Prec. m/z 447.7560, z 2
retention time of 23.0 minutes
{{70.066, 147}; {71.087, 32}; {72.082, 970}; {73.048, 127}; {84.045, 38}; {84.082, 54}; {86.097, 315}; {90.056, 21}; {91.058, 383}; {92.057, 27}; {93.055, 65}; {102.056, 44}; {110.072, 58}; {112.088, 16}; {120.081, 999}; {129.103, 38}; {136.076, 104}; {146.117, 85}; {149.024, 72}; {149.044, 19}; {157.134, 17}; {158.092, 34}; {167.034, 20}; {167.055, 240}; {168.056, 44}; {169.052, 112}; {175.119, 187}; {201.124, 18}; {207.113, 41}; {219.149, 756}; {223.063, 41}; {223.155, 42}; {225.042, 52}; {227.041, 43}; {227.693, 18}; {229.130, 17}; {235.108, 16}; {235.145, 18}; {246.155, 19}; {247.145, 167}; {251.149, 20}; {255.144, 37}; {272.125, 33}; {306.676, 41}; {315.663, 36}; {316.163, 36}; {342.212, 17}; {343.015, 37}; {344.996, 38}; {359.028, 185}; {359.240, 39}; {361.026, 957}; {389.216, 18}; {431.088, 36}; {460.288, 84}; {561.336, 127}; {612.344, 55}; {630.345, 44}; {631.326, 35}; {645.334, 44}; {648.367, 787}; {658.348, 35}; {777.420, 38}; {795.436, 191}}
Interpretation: VFSTTLAR
Probability correct: 99%
Molecular formula: C40H67N11O12 | Backbone bonds with an ion: 7 of 7 | Order taken from the database: none
What each peak is:
{{70.066, 147} unknown; {71.087, 32} unknown; {72.082, 970} imm. V; {73.048, 127} unknown; {84.045, 38} unknown; {84.082, 54} unknown; {86.097, 315} imm. L/I; {90.056, 21} unknown; {91.058, 383} unknown; {92.057, 27} unknown; {93.055, 65} unknown; {102.056, 44} unknown; {110.072, 58} unknown; {112.088, 16} imm. R-NH3; {120.081, 999} imm. F; {129.103, 38} unknown; {136.076, 104} unknown; {146.117, 85} unknown; {149.024, 72} unknown; {149.044, 19} unknown; {157.134, 17} unknown; {158.092, 34} y1-NH3; {167.034, 20} unknown; {167.055, 240} unknown; {168.056, 44} unknown; {169.052, 112} unknown; {175.119, 187} y1; {201.124, 18} unknown; {207.113, 41} internal FS-CO; {219.149, 756} a2; {223.063, 41} unknown; {223.155, 42} unknown; {225.042, 52} unknown; {227.041, 43} unknown; {227.693, 18} unknown; {229.130, 17} unknown; {235.108, 16} internal FS; {235.145, 18} unknown; {246.155, 19} y2; {247.145, 167} b2; {251.149, 20} unknown; {255.144, 37} unknown; {272.125, 33} unknown; {306.676, 41} unknown; {315.663, 36} unknown; {316.163, 36} b3-H2O; {342.212, 17} y3-NH3; {343.015, 37} unknown; {344.996, 38} unknown; {359.028, 185} unknown; {359.240, 39} y3; {361.026, 957} unknown; {389.216, 18} y7-H2O 2+; {431.088, 36} unknown; {460.288, 84} y4; {561.336, 127} y5; {612.344, 55} unknown; {630.345, 44} unknown; {631.326, 35} unknown; {645.334, 44} unknown; {648.367, 787} y6; {658.348, 35} unknown; {777.420, 38} y7-H2O; {795.436, 191} y7}

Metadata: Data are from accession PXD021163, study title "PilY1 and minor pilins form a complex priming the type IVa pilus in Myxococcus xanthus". The sample was taken from Myxococcus xanthus DK 1622. Experimental condition: strain: DK1622 derivative. The proteins underwent trypsin digestion. Source instrument: Q Exactive.